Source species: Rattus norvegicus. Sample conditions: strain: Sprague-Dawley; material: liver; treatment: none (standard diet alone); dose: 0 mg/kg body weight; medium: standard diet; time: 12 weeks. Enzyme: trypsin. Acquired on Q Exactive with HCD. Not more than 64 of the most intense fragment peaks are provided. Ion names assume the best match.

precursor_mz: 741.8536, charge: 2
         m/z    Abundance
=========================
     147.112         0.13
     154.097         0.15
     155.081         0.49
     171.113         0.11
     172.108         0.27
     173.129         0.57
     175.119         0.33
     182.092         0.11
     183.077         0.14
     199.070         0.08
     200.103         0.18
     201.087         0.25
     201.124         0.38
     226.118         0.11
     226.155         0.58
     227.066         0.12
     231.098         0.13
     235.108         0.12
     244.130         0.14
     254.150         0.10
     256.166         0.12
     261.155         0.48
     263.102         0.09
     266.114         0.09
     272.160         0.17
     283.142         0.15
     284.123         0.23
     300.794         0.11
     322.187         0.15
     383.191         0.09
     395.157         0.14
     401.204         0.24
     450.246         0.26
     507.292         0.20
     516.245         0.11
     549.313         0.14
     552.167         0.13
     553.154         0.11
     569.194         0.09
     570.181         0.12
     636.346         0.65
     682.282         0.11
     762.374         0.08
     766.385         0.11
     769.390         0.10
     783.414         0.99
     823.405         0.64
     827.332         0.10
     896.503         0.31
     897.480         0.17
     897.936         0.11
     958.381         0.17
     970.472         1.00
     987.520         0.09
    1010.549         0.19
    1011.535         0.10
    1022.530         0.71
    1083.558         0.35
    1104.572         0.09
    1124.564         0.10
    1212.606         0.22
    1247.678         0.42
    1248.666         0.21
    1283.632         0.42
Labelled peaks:
175.119,y1
322.187,y2
450.246,y3
549.313,y4
636.346,y5
783.414,y6
896.503,y7
1010.549,y8
766.385,y6-NH3
227.066,b2-H2O
569.194,b5-H2O
570.181,b5-NH3
682.282,b6-H2O
Possible sequences: {"EDNNNLFSVQFR": "99%"}
Elemental formula: C64H95N19O22; Mass error: +1.8 ppm; Intensity explained: 23%; Bond coverage: 8 of 11; Protein match: Presequence protease, mitochondrial (Pitrm1, A0A0G2K6D5); Position in protein: 81-92; Protein's organism: Rattus norvegicus; Stretches of unproven order: E1-N4
Probable second peptide in the scan: TVAEIFGNSNYLR (2+), giving b2 201.124, b3 272.160, b4 401.204, y7 823.405, y8 970.472, y9 1083.558, y10 1212.606, y11 1283.632